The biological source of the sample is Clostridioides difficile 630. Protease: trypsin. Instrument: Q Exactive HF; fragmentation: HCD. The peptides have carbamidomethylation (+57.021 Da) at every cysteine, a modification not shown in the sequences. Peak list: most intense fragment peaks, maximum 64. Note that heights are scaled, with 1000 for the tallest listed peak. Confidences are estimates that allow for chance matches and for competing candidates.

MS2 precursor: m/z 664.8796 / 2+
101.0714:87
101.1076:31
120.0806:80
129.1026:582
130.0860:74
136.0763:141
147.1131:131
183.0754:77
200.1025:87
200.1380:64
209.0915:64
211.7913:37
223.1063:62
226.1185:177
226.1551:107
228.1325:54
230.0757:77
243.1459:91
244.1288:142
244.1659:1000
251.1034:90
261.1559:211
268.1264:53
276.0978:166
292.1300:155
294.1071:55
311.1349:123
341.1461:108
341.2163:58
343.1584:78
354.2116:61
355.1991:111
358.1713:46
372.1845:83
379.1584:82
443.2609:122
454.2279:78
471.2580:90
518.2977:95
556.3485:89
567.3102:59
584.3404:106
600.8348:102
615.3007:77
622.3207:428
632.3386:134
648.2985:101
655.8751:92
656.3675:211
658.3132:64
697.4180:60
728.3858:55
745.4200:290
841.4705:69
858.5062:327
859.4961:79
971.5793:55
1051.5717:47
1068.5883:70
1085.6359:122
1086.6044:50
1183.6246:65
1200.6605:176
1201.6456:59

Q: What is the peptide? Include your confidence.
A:
  KDNIILNKENK (prob. 0.99)

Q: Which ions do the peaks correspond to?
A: 147.1131 (y1) | 261.1559 (y2) | 518.2977 (y4) | 632.3386 (y5) | 745.4200 (y6) | 858.5062 (y7) | 971.5793 (y8) | 1085.6359 (y9) | 1200.6605 (y10) | 600.8348 (y10^2+) | 244.1288 (b2) | 358.1713 (b3) | 471.2580 (b4) | 584.3404 (b5) | 697.4180 (b6) | 129.1026 (y1-H2O) | 130.0860 (y1-NH3) | 243.1459 (y2-H2O) | 372.1845 (y3-H2O) | 615.3007 (y5-NH3) | 728.3858 (y6-NH3) | 841.4705 (y7-NH3) | 1183.6246 (y10-NH3) | 226.1185 (b2-H2O) | 341.1461 (b3-NH3) | 454.2279 (b4-NH3) | 567.3102 (b5-NH3) | 1051.5717 (b9-NH3) | 101.1076 (a1) | 443.2609 (a4) | 556.3485 (a5) | 655.8751 (prec-H2O^2+) | 656.3675 (prec-NH3^2+) | 200.1380 (int. NI-CO) | 228.1325 (int. NI) | 230.0757 (int. DN) | 341.2163 (int. NII)

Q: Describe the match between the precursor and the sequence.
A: The error is -1.0 ppm relative to the theoretical m/z of 664.8803.